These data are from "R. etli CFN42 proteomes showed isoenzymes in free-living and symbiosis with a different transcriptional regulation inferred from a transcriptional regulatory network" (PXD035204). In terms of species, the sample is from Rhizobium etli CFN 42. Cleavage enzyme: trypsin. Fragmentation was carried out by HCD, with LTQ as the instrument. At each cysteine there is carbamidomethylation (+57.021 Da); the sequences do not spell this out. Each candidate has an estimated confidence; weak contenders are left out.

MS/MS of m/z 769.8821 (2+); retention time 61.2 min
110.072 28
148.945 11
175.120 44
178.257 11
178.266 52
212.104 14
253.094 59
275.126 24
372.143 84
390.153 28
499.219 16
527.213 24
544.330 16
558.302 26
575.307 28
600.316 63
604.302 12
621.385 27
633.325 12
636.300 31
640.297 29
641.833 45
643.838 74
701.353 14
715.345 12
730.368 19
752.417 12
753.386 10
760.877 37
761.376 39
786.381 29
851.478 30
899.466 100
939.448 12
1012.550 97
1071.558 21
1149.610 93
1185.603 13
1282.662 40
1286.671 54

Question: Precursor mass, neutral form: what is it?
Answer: M = (m/z − 1.00728) × 2 = 1537.750 Da.

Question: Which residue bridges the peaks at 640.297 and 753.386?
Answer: Gap 113.089: leucine or isoleucine (L/I), residue mass 113.084.

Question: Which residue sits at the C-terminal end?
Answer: R, arginine.

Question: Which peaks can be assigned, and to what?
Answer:
175.120	y1 +R
600.316	y4 +VYY
715.345	y5 +D
786.381	y6 +A
899.466	y7 +L
1012.550	y8 +I
1149.610	y9 +H
575.307	y9²⁺
1286.671	y10 +H
643.838	y10²⁺
701.353	y11²⁺ +D
253.094	b2 +HD
390.153	b3 +H
527.213	b4 +H
640.297	b5 +I
753.386	b6 +L
939.448	b8 +AD
372.143	b3-H2O
499.219	a4
760.877	prec-H2O²⁺
275.126	HH internal
110.072	H immonium
761.376	prec-H2O²⁺ iso1

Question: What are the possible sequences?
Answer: HDHHILADVYYR
ID confidence: 99%
Probably co-isolated: EQPNGYTEPVLHR, charge 2, m/z 770.38; its peaks: y5 621.385, y7 851.478, y9 1071.558, y10 1185.603, y11 1282.662